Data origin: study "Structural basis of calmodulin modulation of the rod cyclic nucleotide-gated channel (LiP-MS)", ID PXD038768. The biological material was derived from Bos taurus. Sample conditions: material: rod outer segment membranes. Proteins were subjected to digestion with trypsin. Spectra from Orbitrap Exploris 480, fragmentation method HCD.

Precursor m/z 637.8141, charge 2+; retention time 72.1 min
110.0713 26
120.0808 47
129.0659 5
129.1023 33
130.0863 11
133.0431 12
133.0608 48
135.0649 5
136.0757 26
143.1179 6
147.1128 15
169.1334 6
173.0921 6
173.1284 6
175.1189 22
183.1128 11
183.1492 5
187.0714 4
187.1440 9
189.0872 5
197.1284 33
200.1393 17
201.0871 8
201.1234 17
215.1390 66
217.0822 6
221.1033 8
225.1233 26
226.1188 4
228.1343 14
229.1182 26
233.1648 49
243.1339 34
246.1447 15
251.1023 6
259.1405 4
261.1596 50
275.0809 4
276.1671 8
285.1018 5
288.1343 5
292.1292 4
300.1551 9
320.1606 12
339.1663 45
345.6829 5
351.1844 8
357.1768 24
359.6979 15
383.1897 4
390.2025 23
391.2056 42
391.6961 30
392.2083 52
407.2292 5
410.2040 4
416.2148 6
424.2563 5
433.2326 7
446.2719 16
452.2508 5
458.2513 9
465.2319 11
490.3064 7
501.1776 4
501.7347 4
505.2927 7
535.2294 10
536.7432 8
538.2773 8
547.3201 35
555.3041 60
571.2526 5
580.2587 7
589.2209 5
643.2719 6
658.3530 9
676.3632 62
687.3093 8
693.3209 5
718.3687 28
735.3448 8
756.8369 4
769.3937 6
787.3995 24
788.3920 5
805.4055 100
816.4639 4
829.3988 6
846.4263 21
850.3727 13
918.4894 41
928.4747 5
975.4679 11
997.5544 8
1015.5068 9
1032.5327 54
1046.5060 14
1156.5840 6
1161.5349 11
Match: LDAEQYPPWR, high
PTMs: none; Chemical formula: C59H83N15O17; Calculated mass: 1273.6091 Da; Error: +3.5 ppm; Precursor neutral mass: 1273.614 Da
Fragment annotation: y4 (555.3041); y5 (718.3687); b2 (229.1182); immonium Y (136.0757); y1 (175.1189); y6 (846.4263); a2 (201.1234); y8 (1046.5060); y7 (975.4679); y9 (1161.5349); y3 (458.2513); b3 (300.1551); y4-NH3 (538.2773); y6-NH3 (829.3988)